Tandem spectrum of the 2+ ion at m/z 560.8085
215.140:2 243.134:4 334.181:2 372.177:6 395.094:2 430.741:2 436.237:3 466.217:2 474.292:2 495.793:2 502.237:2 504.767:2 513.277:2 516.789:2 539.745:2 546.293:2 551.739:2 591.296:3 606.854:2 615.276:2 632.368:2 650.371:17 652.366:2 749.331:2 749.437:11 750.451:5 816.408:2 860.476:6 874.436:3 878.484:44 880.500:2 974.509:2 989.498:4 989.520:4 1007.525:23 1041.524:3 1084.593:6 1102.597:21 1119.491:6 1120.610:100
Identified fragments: y(4) = 436.237, y(5) = 650.371, y(6) = 749.437, y(7) = 878.484, y(8) = 1007.525, b(2) = 243.134, b(3) = 372.177, b(8) = 974.509, y(5)-H2O = 632.368, y(7)-H2O = 860.476, y(7)-H2O(2+) = 430.741, y(8)-H2O = 989.520, b(5)-H2O(2+) = 334.181, a(2) = 215.140, precursor = 1120.610
Peptide call: IEEVK(hib)STTK (90%)
Modifications: hydroxyisobutyrylation on K5
Formula: C48H85N11O19
Precursor mass error: +0.1 ppm
Backbone bonds with an ion: 6 of 8
Source protein: RuvB-like 1 (Ruvbl1, P60122)
Position in protein: 3-11
Organism: Mus musculus
Stretches of unproven order: S6-T8

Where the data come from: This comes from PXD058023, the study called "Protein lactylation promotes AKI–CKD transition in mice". The analysed material came from Mus musculus. Recorded for this sample: material: kidney. Peptides were produced with trypsin as the protease. Instrument for these spectra: timsTOF Pro. The peak lists were processed by MaxQuant, which moves fragments of known charge to their 1+ m/z.